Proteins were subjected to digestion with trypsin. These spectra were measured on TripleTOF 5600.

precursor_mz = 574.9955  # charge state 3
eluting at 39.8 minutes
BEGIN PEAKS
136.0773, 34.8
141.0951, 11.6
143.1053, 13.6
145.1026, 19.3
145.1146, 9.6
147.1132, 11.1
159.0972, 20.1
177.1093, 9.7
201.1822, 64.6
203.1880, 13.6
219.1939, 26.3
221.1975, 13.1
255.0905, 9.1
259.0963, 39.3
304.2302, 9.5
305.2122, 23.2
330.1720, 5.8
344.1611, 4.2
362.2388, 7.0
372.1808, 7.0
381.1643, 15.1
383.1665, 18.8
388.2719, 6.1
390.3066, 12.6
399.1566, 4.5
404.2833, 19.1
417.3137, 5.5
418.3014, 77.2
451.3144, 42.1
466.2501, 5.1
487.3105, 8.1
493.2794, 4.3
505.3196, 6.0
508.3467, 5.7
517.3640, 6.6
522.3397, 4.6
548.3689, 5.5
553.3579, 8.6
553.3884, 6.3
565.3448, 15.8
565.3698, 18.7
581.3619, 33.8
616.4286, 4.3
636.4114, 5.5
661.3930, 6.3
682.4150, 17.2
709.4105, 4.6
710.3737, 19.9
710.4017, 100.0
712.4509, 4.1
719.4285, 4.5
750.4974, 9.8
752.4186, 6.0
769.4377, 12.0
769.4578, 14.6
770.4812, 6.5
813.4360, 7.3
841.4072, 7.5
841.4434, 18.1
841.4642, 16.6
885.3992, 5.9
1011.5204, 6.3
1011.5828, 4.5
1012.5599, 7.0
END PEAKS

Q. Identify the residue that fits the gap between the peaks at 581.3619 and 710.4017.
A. gap=129.0398; residue=glutamate (E); residue mass=129.0426

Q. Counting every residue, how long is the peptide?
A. Number of residues: 9.

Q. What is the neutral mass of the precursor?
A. The expression (m/z − 1.00728) × 3 evaluates to 1721.965 Da.

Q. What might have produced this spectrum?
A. [+304.2054]-LYEMIGFNK[+304.2054]
Estimated probability: 99%

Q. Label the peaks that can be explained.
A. {"136.0773": "imm(Y)", "305.2122": "whole tag", "390.3066": "a1+", "418.3014": "b1+", "451.3144": "y1+", "553.3579": "a2+", "565.3698": "y2+", "581.3619": "b2+", "682.4150": "a3+", "710.4017": "b3+", "752.4186": "y4-NH3+", "769.4578": "y4+", "841.4434": "b4+"}

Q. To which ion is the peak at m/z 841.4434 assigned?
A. m/z 841.4434 is due to b4+, that is, the first 4 residues (LYEM), charge 1+.

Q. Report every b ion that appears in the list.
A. b1, b2, b3 and b4.